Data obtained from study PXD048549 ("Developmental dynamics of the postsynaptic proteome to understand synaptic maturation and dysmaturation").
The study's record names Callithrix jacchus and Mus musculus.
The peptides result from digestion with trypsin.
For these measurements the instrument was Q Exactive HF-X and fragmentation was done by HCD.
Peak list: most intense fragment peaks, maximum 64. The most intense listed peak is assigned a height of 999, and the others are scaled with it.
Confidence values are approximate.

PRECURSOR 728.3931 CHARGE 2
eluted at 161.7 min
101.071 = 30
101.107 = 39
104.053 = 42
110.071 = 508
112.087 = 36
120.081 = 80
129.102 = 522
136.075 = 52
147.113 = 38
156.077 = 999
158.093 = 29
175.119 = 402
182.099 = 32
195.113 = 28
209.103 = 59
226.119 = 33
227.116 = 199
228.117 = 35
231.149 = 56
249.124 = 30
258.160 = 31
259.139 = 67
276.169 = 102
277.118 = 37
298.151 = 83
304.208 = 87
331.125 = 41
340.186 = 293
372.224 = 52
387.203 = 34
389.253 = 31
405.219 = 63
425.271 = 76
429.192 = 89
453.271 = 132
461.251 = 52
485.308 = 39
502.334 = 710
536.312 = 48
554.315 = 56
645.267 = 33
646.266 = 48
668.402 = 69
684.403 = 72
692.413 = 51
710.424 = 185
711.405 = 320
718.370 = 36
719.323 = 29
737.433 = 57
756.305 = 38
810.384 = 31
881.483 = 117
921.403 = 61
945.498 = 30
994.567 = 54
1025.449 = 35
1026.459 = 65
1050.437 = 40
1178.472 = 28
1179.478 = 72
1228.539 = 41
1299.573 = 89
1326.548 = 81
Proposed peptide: SSSSLLGSPGHISVK
Conf.: moderate, 70%
Peak annotations: 101.11 is immonium K; 110.07 is immonium H; 129.10 is y1-H2O; 147.11 is y1; 331.13 is b4-H2O; 737.43 is y7; 881.48 is y9; 994.57 is y10